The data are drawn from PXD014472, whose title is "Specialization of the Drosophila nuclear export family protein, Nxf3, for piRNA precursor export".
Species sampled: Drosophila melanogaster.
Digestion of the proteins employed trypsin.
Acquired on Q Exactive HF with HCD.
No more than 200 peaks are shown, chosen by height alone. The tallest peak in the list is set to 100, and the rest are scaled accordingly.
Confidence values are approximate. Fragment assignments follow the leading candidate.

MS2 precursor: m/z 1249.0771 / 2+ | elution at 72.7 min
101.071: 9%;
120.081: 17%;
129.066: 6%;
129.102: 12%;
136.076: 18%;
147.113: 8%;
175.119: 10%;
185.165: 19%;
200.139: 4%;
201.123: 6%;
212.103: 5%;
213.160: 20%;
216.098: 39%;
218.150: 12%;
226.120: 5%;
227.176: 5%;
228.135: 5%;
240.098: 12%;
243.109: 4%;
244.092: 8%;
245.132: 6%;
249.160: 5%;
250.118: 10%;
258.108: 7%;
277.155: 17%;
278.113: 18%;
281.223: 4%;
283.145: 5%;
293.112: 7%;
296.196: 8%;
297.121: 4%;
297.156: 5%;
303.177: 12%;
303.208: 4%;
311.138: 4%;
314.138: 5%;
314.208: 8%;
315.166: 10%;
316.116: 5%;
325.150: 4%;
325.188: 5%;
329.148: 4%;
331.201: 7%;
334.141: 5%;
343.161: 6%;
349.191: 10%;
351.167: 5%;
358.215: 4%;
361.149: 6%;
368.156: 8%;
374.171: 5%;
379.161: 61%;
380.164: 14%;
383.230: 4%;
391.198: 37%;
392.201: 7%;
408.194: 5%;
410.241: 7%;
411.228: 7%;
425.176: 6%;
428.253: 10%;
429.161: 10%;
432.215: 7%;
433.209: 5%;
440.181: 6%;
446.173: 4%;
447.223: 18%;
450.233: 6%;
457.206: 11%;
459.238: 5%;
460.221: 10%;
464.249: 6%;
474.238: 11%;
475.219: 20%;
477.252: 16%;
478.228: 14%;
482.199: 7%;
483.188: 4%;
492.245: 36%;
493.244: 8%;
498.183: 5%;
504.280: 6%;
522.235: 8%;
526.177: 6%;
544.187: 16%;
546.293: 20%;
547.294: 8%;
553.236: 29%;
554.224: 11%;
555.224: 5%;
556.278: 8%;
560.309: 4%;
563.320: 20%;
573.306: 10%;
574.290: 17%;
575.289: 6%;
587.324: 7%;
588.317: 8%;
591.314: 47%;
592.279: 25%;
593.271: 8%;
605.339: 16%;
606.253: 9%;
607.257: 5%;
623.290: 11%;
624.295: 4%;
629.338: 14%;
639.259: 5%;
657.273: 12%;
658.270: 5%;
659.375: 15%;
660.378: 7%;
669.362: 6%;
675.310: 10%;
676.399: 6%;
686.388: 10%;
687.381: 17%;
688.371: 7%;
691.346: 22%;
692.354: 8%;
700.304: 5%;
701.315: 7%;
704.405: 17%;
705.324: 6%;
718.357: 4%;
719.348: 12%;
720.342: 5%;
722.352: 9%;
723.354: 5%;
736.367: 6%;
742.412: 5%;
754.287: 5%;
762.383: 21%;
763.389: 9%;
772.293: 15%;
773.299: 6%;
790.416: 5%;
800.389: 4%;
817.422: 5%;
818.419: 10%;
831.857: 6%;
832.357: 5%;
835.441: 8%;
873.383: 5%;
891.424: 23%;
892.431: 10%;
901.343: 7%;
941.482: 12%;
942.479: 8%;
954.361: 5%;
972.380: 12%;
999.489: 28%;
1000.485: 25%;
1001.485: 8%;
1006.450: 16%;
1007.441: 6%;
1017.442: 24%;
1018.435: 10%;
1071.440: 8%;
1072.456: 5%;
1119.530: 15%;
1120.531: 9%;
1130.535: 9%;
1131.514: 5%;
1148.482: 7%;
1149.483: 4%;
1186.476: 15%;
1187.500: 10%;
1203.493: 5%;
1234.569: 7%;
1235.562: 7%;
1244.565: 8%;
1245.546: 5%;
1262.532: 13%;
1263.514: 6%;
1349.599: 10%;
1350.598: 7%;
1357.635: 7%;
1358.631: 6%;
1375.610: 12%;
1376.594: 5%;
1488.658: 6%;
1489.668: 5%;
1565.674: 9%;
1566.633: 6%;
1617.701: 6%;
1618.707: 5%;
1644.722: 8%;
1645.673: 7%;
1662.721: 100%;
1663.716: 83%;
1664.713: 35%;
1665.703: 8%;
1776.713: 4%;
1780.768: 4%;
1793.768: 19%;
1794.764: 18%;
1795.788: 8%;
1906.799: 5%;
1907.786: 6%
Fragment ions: 147.113 y1 +K, 218.150 y2 +A, 349.191 y3 +M, 477.252 y4 +Q, 592.279 y5 +D, 691.346 y6 +V, 762.383 y7 +A, 891.424 y8 +E, 1006.450 y9 +D, 1119.530 y10 +I, 1234.569 y11 +D, 1349.599 y12 +D, 675.310 y12^2, 1565.674 y14 +SE, 1662.721 y15 +P, 831.857 y15^2, 1793.768 y16 +M, 213.160 b2 +LV, 314.208 b3 +T, 428.253 b4 +N, 591.314 b5 +Y, 704.405 b6 +L, 835.441 b7 +M, 129.102 y1-H2O, 200.139 y2-H2O, 201.123 y2-NH3, 459.238 y4-H2O, 460.221 y4-NH3, 1644.722 y15-H2O, 1645.673 y15-NH3, 1776.713 y16-NH3, 296.196 b3-H2O, 410.241 b4-H2O, 411.228 b4-NH3, 573.306 b5-H2O, 574.290 b5-NH3, 686.388 b6-H2O, 687.381 b6-NH3, 817.422 b7-H2O, 818.419 b7-NH3, 185.165 a2, 563.320 a5, 216.098 TN internal, 244.092 DQ internal, 245.132 LM internal, 249.160 YL-CO internal, 250.118 NY-CO internal, 277.155 YL internal, 278.113 NY internal, 297.156 VTN-H2O internal, 314.138 PSE internal, 315.166 VTN internal, 316.116 DEA internal, 343.161 VDQ internal, 361.149 TNY-H2O internal, 379.161 TNY internal, 391.198 NYL internal, 408.194 YLM internal, 429.161 PSED internal, 446.173 DQMA internal, 478.228 VTNY internal, 492.245 TNYL internal, 544.187 PSEDD internal, 657.273 PSEDDI internal, 101.071 Imm-Q, 136.076 Imm-Y, 380.164 TNY internal 13C, 392.201 NYL internal 13C, 575.289 b5-NH3 13C, 692.354 y6 13C, 763.389 y7 13C, 832.357 y15^2 13C, 892.431 y8 13C, 1120.531 y10 13C, 1235.562 y11 13C, 1350.598 y12 13C, 1663.716 y15 13C, 1664.713 y15 13C2, 1665.703 y15 13C3, 1794.764 y16 13C
Likeliest peptide: LVTNYLMPSEDDIDEAVDQMAK
Match probability: 99%
Molecular formula: C106H169N25O40S2
Calculated monoisotopic mass: 2496.1400 Da
Mass error: -0.1 ppm
Bond coverage: 19 of 21